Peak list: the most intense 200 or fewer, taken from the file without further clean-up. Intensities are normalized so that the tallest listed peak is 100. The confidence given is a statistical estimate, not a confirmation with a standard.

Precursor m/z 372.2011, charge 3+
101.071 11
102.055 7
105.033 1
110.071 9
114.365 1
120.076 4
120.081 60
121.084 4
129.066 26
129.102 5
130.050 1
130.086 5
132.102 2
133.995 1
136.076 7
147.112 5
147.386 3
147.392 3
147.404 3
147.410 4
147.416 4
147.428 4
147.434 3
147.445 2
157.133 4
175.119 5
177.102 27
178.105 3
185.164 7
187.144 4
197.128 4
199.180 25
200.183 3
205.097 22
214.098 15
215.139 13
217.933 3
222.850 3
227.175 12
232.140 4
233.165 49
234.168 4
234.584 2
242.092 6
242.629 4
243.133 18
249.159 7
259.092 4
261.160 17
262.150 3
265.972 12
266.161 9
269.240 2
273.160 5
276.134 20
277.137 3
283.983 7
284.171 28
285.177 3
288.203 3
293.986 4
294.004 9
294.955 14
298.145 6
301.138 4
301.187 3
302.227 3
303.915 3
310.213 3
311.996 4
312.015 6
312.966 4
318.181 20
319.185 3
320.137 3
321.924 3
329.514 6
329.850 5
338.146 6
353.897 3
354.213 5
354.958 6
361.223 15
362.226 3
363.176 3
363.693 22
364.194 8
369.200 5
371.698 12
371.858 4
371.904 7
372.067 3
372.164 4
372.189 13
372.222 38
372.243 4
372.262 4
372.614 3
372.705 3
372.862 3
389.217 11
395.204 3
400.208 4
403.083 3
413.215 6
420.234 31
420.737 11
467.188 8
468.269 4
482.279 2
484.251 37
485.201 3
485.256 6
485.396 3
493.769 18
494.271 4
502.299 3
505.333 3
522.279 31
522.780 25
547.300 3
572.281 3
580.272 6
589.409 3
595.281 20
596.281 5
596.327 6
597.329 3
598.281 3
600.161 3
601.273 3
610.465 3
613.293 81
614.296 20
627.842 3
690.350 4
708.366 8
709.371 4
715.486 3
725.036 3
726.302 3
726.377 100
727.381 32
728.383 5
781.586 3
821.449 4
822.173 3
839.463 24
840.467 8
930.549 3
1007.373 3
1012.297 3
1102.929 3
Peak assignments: 101.071 -> a2; 102.055 -> E immonium; 110.071 -> H immonium; 120.081 -> F immonium; 121.084 -> F immonium iso1; 129.066 -> b2; 129.102 -> y1-18; 130.086 -> y1-17; 147.112 -> y1; 177.102 -> internal GF-28; 178.105 -> internal GF-28 iso1; 199.180 -> internal II-28; 200.183 -> internal II-28 iso1; 205.097 -> internal GF; 215.139 -> internal IE-28; 227.175 -> internal II; 233.165 -> internal FI-28; 234.168 -> internal FI-28 iso1; 242.629 -> y4^2+; 243.133 -> internal IE; 261.160 -> internal FI; 266.161 -> y2-18; 276.134 -> b3; 277.137 -> b3 iso1; 284.171 -> y2; 285.177 -> y2 iso1; 298.145 -> y5-18^2+; 318.181 -> internal GFI; 319.185 -> internal GFI iso1; 320.137 -> internal AEH-18; 329.514 -> y8^3+; 329.850 -> y8^3+ iso1; 338.146 -> internal AEH; 361.223 -> a4; 362.226 -> a4 iso1; 363.693 -> y6^2+; 364.194 -> y6^2+ iso1; 389.217 -> b4; 395.204 -> y3-18; 413.215 -> y3; 420.234 -> y7^2+; 420.737 -> y7^2+ iso1; 467.188 -> internal EAEH; 484.251 -> y4; 485.256 -> y4 iso1; 493.769 -> y8^2+; 494.271 -> y8^2+ iso1; 502.299 -> b5; 522.279 -> y9^2+; 522.780 -> y9^2+ iso1; 595.281 -> y5-18; 596.281 -> y5-18 iso1; 613.293 -> y5; 614.296 -> y5 iso1; 708.366 -> y6-18; 709.371 -> y6-18 iso1; 726.377 -> y6; 727.381 -> y6 iso1; 728.383 -> y6 iso2; 821.449 -> y7-18; 839.463 -> y7; 840.467 -> y7 iso1
Likeliest peptide: AGFIIEAEHK
Confidence: 99%
Lower-ranked matches: n/a
Mods: none
Formula: C51H79N13O15
Calculated mass: 1113.5819 Da
Cleavages seen: 9 of 9
Order taken from the database: none

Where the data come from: Sample details: run type: standard. Fragmentation technique: HCD. Source: synthetic peptides.